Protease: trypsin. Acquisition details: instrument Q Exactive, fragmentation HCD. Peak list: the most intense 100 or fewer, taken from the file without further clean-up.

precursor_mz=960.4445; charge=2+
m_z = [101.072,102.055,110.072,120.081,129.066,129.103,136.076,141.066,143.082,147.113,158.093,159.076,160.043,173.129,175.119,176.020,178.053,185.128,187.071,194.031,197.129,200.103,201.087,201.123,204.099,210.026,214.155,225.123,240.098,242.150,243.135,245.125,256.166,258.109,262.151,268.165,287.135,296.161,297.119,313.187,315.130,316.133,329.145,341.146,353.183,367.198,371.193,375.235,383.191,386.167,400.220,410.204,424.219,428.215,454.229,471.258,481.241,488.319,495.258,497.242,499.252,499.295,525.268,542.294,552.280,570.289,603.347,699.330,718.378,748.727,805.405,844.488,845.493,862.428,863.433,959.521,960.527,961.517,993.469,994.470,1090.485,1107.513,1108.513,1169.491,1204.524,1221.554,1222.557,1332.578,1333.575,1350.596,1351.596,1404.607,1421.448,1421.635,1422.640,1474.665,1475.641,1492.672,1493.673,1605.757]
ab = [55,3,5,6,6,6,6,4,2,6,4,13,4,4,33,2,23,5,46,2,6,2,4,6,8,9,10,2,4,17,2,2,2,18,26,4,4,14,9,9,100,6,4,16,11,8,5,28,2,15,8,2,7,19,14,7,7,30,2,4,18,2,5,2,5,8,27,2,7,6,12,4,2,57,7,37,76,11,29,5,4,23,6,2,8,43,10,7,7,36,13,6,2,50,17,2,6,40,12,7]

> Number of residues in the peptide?
The peptide has 18 residues.

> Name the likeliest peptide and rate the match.
GEQLAAENNMGSDDILSR (confidence 99%)

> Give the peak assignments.
315.130 b3, 862.428 y8, 101.072 immonium Q, 1421.635 y13, 187.071 b2, 1221.554 y11, 1492.672 y14, 1350.596 y12, 175.119 y1, 488.319 y4, 993.469 y9, 375.235 y3, 603.347 y5, 262.151 y2, 1107.513 y10, 428.215 b4, 258.109 internal-EQ, 499.252 b5, 242.150 internal-QL, 1422.640 y13 isotope, 386.167 internal-AAEN, 1351.596 y12 isotope, 159.076 a2, 1493.673 y14 isotope, 805.405 y7, 353.183 internal-EQL-H2O, 214.155 internal-QL-CO, 1222.557 y11 isotope, 297.119 b3-H2O, 313.187 internal-QLA, 400.220 a4, 1204.524 y11-NH3, 570.289 b6, 718.378 y6, 471.258 a5, 1605.757 y15, 481.241 b5-H2O, 1333.575 y12-NH3, 1332.578 y12-H2O, 863.433 y8 isotope, 201.123 internal-LS, 1404.607 y13-NH3, 1108.513 y10 isotope, 1475.641 y14-NH3, 316.133 b3 isotope, 371.193 internal-EQL, 185.128 internal-LA, 994.470 y9 isotope, 552.280 b6-H2O, 240.098 internal-EQ-H2O, 497.242 y9++, 201.087 internal-AE, 1090.485 y10-NH3, 158.093 y1-NH3, 287.135 a3, 173.129 internal-LS-CO, 102.055 immonium E, 699.330 b7, 256.166 internal-LAA, 143.082 internal-AA, 410.204 b4-H2O, 1474.665 y14-H2O, 542.294 a6, 245.125 y2-NH3

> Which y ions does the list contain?
y1, y2, y3, y4, y5, y6, y7, y8, y9, y10, y11, y12, y13, y14 and y15.

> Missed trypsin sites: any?
The peptide contains none.

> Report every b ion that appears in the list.
b2, b3, b4, b5, b6 and b7.